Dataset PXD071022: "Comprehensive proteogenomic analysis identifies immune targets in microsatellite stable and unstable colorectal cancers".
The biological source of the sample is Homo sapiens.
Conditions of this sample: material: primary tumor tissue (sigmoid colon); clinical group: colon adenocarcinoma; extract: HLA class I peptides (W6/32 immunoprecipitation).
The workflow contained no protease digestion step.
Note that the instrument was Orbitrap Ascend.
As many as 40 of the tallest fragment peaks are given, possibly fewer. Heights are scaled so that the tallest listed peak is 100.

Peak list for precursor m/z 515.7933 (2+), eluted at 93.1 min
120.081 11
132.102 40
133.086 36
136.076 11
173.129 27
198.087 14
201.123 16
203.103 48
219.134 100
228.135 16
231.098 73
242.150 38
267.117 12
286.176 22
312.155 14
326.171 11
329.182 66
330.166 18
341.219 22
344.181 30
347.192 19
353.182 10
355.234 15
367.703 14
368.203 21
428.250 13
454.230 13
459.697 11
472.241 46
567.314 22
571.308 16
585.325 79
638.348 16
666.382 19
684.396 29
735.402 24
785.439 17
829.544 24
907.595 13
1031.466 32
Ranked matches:
- TEIQLVQSL (very high, 99%)
Modified residues: none
Calculated monoisotopic mass: 1029.5706 Da
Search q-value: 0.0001
From protein: Ornithine decarboxylase (ODC1, P11926)
Location: 93-101
Observed mass: 1029.572 Da
Order taken from the database: T1-E2
Fragment assignments:
y1: 132.10
y2-H2O: 201.12
a2: 203.10
y2: 219.13
int(VQ): 228.14
b2: 231.10
int(IQ): 242.15
b3-H2O: 326.17
y3-H2O: 329.18
y3-NH3: 330.17
int(QLV): 341.22
b3: 344.18
y3: 347.19
int(IQL): 355.23
y4-H2O: 428.25
b4-H2O: 454.23
b4: 472.24
b5-H2O: 567.31
b5: 585.33
b6-H2O: 666.38
b6: 684.40